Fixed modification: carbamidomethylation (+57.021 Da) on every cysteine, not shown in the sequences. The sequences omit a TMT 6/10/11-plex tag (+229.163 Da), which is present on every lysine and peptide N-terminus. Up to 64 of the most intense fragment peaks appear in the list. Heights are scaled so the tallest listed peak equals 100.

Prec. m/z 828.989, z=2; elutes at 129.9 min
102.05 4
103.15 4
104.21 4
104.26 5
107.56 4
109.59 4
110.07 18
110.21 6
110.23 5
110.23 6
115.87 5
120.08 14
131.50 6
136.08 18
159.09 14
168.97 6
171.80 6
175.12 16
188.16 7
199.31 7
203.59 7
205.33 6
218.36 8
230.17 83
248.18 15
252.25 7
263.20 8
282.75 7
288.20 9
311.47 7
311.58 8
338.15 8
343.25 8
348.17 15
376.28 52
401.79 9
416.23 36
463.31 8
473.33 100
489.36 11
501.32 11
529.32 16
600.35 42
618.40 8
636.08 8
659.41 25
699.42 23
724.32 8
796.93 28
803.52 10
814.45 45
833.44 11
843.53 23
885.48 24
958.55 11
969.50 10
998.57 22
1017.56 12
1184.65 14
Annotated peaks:
376.28,y1 +K
473.33,y2 +P
659.41,y3 +W
843.53,y5 +AL
958.55,y6 +N(deam)
416.23,b2 +GE
529.32,b3 +I
600.35,b4 +A
699.42,b5 +V
814.45,b6 +N(deam)
885.48,b7 +A
998.57,b8 +L
1184.65,b9 +W
501.32,a3
102.05,imm. E
159.09,imm. W
230.17,whole tag
Best match: GEIAVN(deam)ALWPK, high, 99%
Intensity explained: 59%; Protein match: Hydroxysteroid dehydrogenase-like protein 2 (HSDL2, A0ABI7WWQ2); Residues: 190-200; Protein's organism: Felis catus; Neutral mass: 1655.963 Da

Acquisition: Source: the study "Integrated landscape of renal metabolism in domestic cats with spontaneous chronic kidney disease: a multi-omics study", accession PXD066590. Biological source: Felis catus. Sample details: material: kidney cortex. Proteins were cut into peptides with trypsin. The instrument used was Orbitrap Fusion Lumos.